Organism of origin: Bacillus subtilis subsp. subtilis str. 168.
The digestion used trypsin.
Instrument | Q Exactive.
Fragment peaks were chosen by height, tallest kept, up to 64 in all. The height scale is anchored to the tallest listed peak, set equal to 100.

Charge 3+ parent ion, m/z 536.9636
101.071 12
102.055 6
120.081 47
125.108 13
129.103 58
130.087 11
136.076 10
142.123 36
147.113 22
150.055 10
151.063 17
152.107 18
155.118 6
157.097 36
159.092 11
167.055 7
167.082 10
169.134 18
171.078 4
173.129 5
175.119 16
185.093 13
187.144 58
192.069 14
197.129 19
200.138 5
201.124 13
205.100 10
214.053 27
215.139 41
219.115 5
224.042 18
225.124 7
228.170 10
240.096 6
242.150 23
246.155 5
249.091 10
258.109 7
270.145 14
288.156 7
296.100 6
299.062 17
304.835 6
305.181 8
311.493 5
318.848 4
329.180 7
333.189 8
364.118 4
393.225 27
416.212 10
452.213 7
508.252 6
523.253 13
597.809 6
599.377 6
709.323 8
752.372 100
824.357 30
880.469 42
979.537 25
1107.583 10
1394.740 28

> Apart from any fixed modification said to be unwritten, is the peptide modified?
No reportable modification.

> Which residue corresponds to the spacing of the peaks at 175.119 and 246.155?
A gap of 71.036 fits alanine (A), residue mass 71.037.

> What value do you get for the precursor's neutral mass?
1607.869 Da, obtained as 3 × (m/z − 1.00728).

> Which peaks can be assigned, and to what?
y1 +R 175.12, y2 +A 246.16, y3 +F 393.23, y4 +D 508.25, y6 +PF 752.37, y7 +K 880.47, y8 +V 979.54, y12 1394.74, b2 +LT 215.14, b2-H2O 197.13, a2 187.14, internal-SSL-H2O 270.15, internal-SSL 288.16, internal-SLQ 329.18, internal-SSLQ 416.21, immonium Q 101.07, immonium F 120.08

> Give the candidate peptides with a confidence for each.
#1 LTSSLQVKPFDFAR	near certain, 99%

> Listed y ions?
y1, y2, y3, y4, y6, y7, y8 and y12.